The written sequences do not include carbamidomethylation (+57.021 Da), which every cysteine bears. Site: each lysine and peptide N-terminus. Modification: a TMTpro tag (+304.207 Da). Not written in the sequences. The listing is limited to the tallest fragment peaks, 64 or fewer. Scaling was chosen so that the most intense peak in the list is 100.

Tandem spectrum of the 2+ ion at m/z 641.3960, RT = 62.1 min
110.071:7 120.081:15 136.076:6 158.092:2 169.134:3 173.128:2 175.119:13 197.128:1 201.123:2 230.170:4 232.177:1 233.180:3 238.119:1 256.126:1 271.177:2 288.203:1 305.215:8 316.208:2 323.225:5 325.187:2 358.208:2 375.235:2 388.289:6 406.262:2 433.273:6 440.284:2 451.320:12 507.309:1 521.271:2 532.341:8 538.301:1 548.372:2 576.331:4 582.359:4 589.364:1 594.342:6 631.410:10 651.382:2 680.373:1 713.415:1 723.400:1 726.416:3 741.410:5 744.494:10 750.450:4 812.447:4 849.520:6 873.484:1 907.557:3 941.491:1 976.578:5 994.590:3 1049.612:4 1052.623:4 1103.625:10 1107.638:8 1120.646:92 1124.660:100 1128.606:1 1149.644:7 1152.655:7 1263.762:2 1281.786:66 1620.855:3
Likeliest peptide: QVVLYSIR
Estimated confidence: almost certain, 99%
Competing matches: nothing close
Formula: C53[13C]7H101N13[15N]2O15
Calculated mass: 1280.7777 Da
Mass error: -0.2 ppm
Matched intensity: 32%
Cleavages seen: 7 of 7
Residues whose order the peaks leave open: none
Fragment matches:
immonium Y 136.076
y1-NH3 158.092
y1 175.119
y2-NH3 271.177
y2 288.203
tag ion 305.215
y3-NH3 358.208
y3 375.235
b1 433.273
y4-NH3 521.271
b2 532.341
y4 538.301
b3 631.410
y5 651.382
b4 744.494
y6 750.450
y7 849.520
b5 907.557
b6-H2O 976.578
b6 994.590
p 1281.786

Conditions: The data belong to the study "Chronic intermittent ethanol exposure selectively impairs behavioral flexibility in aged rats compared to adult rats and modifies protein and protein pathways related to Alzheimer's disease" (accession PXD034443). The sample was sourced from Rattus norvegicus. Conditions of this sample: material: hippocampus; time: aged (70 weeks old at start); tmt mix: ethanol gavage and water gavage rats; fraction: 12. Proteolytic enzyme: trypsin. Source instrument: Q Exactive HF.